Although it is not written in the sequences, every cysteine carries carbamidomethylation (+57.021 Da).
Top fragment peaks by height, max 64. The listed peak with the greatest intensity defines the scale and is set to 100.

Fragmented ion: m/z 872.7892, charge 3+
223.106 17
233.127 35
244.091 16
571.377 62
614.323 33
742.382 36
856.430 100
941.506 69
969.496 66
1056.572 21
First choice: NRTEIQNIPYTTEEIQDPTLLK
Assignment confidence: 60%
Runners-up: none found
Precursor neutral mass: 2615.346 Da
Fragment annotation: internal QD 244.091, y5 571.377, b5 614.323, b6 742.382, b7 856.430, a8 941.506, b8 969.496

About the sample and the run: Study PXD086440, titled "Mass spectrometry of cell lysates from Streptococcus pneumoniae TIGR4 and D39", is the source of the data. Species listed for the study: Streptococcus pneumoniae TIGR4 and Streptococcus pneumoniae D39. Sample conditions: strain: TIGR4; genotype: wild type; material: cell lysate; extract: size-exclusion fractions 4-5, >10 kDa, SDS-PAGE band. Digestion: trypsin. Spectra from Q Exactive HF.